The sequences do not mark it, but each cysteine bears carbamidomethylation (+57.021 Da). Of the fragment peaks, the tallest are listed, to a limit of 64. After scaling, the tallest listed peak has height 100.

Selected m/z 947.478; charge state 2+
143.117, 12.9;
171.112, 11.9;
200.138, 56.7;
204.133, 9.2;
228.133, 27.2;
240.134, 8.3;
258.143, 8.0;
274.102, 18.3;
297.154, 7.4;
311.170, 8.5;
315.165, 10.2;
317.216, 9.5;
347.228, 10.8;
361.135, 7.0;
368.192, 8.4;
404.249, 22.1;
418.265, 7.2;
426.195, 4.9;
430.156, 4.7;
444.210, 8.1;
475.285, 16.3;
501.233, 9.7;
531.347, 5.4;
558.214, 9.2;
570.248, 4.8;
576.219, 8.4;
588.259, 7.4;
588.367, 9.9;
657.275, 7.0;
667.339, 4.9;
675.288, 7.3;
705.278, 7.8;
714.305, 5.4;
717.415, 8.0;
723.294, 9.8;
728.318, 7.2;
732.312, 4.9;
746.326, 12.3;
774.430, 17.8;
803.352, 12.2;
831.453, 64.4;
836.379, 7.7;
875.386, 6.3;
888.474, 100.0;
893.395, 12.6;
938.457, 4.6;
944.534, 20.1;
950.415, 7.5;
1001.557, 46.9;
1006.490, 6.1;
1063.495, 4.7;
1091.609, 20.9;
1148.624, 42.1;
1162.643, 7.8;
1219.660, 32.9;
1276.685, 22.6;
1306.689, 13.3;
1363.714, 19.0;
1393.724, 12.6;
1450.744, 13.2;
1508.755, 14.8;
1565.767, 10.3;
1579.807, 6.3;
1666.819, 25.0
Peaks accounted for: none
Leading candidate: not identified

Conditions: Sample conditions: organism: Synechococcus; treatment: cyanophage infection. Proteins were proteolysed with trypsin. Setup: Q Exactive, HCD.